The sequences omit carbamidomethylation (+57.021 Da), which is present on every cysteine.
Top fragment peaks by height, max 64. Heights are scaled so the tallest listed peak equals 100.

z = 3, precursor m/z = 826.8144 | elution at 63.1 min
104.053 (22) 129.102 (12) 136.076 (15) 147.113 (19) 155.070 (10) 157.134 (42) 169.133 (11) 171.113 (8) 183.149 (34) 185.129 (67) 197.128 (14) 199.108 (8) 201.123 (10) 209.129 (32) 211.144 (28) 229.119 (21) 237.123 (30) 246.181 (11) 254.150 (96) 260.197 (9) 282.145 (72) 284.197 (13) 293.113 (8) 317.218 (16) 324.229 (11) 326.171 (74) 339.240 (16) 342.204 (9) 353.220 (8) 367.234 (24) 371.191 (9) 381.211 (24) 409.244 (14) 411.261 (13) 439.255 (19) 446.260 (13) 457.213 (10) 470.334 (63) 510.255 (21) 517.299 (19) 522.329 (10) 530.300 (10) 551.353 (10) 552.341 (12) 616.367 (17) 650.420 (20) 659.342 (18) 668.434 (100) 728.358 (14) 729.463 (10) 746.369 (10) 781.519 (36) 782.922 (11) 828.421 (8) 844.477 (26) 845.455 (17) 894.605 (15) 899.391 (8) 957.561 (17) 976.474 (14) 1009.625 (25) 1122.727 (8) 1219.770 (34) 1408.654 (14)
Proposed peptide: AIVPVGVYETVMPLDILPTPLLK [99%]
Mods: none
Chemical formula: C118H196N24O31S
Calculated monoisotopic mass: 2477.4219 Da
Precursor mass error: -0.2 ppm
Bond coverage: 10 of 22
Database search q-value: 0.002
Precursor neutral mass: 2477.421 Da
Fragment annotation:
104.053 (22) [imm M] 129.102 (12) [y1-H2O] 136.076 (15) [imm Y] 147.113 (19) [y1] 155.070 (10) [unassigned] 157.134 (42) [a2] 169.133 (11) [unassigned] 171.113 (8) [unassigned] 183.149 (34) [unassigned] 185.129 (67) [b2] 197.128 (14) [unassigned] 199.108 (8) [unassigned] 201.123 (10) [unassigned] 209.129 (32) [unassigned] 211.144 (28) [unassigned] 229.119 (21) [unassigned] 237.123 (30) [unassigned] 246.181 (11) [unassigned] 254.150 (96) [internal PVG] 260.197 (9) [y2] 282.145 (72) [unassigned] 284.197 (13) [b3] 293.113 (8) [unassigned] 317.218 (16) [unassigned] 324.229 (11) [internal ILP] 326.171 (74) [internal PLD] 339.240 (16) [unassigned] 342.204 (9) [internal LDI] 353.220 (8) [internal VPVG] 367.234 (24) [unassigned] 371.191 (9) [unassigned] 381.211 (24) [unassigned] 409.244 (14) [internal LPTP] 411.261 (13) [unassigned] 439.255 (19) [internal PLDI] 446.260 (13) [unassigned] 457.213 (10) [internal MPLD] 470.334 (63) [y4] 510.255 (21) [unassigned] 517.299 (19) [unassigned] 522.329 (10) [internal PTPLL] 530.300 (10) [unassigned] 551.353 (10) [unassigned] 552.341 (12) [internal PLDIL] 616.367 (17) [unassigned] 650.420 (20) [y6-H2O] 659.342 (18) [unassigned] 668.434 (100) [y6] 728.358 (14) [unassigned] 729.463 (10) [unassigned] 746.369 (10) [unassigned] 781.519 (36) [y7] 782.922 (11) [unassigned] 828.421 (8) [unassigned] 844.477 (26) [unassigned] 845.455 (17) [unassigned] 894.605 (15) [y8] 899.391 (8) [unassigned] 957.561 (17) [unassigned] 976.474 (14) [unassigned] 1009.625 (25) [y9] 1122.727 (8) [unassigned] 1219.770 (34) [y11] 1408.654 (14) [unassigned]

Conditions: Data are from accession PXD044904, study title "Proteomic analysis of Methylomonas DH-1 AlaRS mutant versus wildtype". The sample under study is from Methylomonas sp. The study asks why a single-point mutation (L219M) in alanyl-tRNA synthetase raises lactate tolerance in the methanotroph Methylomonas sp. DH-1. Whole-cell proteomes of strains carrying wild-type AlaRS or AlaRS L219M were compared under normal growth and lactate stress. Digested with trypsin. Acquisition details: instrument Q Exactive Plus, fragmentation HCD.